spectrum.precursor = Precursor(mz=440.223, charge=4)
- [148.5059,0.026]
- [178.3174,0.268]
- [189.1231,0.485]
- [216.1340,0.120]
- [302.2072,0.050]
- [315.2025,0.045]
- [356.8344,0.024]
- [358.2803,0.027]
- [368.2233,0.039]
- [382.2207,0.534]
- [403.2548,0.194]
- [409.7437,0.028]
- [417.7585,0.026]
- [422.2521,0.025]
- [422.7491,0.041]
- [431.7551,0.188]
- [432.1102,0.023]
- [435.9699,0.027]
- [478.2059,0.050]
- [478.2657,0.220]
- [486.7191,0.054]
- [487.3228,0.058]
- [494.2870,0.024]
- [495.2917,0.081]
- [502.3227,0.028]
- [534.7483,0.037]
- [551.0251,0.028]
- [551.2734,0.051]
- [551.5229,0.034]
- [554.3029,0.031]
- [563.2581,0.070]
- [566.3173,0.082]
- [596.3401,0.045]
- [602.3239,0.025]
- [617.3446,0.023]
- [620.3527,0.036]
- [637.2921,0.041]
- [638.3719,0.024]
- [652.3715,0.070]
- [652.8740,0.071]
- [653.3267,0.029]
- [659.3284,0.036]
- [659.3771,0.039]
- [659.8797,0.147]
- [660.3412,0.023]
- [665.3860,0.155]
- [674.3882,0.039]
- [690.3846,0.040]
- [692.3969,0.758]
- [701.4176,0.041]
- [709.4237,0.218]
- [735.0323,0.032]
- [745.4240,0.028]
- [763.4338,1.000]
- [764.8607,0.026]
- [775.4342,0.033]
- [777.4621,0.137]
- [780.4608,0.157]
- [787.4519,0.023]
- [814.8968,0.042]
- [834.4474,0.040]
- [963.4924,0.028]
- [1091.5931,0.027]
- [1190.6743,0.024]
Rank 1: GREM(ox)AHQELGMELLK [good]
PTMs: oxidation on M4; Formula: C73H124N22O24S2; Matched intensity: 8%; Cleavages seen: 6 of 14; Measured neutral mass: 1756.863 Da; Stretches of unproven order: G1-R2, E3-E8, E12-L14
Ions assigned:
m/z 502.3227: y4
m/z 690.3846: y6
m/z 617.3446: z5
m/z 787.4519: z7
m/z 764.8607: z13^2+
m/z 478.2059: b8^2+
m/z 534.7483: b9^2+
m/z 356.8344: b9^3+
m/z 563.2581: b10^2+
m/z 486.7191: c8^2+
m/z 637.2921: c11^2+
m/z 814.8968: c14^2+
m/z 435.9699: precursor-NH3^4+

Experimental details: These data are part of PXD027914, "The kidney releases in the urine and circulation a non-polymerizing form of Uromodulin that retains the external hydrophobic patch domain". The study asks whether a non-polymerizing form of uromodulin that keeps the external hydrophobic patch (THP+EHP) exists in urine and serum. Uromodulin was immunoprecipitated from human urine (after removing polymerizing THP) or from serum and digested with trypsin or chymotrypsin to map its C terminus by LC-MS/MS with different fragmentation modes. Sample conditions: organism: Homo sapiens; method: Orbitrap Fusion Lumos, trypsin digest, EThcD. Proteolysis was carried out with trypsin. Fragmentation: EThcD.